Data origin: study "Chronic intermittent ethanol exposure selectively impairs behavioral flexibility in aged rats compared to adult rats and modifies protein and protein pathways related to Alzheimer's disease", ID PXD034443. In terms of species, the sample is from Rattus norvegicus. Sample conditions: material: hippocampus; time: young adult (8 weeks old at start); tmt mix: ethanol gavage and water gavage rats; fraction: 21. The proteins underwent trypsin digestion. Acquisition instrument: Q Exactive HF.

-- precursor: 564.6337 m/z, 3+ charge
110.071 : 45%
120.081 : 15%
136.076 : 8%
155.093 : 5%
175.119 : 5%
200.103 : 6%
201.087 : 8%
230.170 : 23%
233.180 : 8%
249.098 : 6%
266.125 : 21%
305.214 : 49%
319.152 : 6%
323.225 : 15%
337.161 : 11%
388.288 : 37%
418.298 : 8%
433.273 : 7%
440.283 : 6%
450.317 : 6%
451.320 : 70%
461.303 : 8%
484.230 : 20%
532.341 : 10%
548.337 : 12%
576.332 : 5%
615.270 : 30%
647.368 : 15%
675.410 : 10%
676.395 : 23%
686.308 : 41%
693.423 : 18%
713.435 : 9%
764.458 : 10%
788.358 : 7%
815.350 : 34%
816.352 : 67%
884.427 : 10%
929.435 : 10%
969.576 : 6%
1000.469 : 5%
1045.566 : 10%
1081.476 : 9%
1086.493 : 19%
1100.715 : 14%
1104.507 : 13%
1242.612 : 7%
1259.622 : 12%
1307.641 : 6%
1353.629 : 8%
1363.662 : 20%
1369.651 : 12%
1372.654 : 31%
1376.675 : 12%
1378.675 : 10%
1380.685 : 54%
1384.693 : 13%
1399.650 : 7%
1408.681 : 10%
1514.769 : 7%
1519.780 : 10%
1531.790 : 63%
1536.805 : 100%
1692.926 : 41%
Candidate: HQAFMAELAQNK(tmtpro)
How sure: 99%
Mods: a TMTpro tag on K12 | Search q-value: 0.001 | Precursor neutral mass: 1690.879 Da | Residues whose order the peaks leave open: H1-Q2, Q10-N11
Peak assignments: {"110.071": "immonium H", "120.081": "immonium F", "249.098": "b2-NH3", "266.125": "b2", "305.214": "cleaved tag", "319.152": "b3-H2O", "337.161": "b3", "451.320": "y1", "484.230": "b4", "548.337": "y2-NH3", "615.270": "b5", "675.410": "y3-H2O", "676.395": "y3-NH3", "686.308": "b6", "693.423": "y3", "764.458": "y4", "815.350": "b7", "1536.805": "y11-H2O"}